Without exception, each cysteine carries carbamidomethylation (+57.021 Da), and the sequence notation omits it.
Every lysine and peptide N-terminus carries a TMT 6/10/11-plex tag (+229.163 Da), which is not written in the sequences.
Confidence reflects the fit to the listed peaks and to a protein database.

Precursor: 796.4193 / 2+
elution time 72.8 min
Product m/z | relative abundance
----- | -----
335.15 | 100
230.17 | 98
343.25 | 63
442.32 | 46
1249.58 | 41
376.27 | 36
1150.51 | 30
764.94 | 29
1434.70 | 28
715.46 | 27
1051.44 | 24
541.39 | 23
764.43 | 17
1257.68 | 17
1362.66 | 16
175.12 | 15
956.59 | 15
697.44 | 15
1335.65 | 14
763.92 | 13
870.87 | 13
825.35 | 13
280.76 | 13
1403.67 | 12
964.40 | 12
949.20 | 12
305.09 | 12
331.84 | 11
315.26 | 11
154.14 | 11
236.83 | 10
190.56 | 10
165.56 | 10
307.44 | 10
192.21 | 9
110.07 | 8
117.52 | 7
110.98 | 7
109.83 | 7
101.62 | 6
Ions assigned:
y1 +R	175.12
y2 +C	335.15
y8	964.40
y9 +S	1051.44
y10 +V	1150.51
y11 +V	1249.58
b1 +L	343.25
b2 +V	442.32
b3 +V	541.39
b5 +SS	715.46
b7 +LQ	956.59
b10 +GED	1257.68
b5-H2O	697.44
a1	315.26
whole tag	230.17
Peptide call: LVVSSLQGEDCR
Conf.: 99%
Modifications: only the fixed ones | Chemical formula: C63[13C]4H115N18[15N]O23S | Monoisotopic mass: 1590.8238 Da | Taxon: Felis catus | Order not shown by the fragments: L6-Q7, G8-D10

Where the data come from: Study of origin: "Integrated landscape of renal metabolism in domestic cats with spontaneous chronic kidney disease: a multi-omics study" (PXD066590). Sample: Felis catus. Experimental condition: material: kidney cortex. Proteins were subjected to digestion with trypsin. Tandem mass spectra were obtained on Orbitrap Fusion Lumos.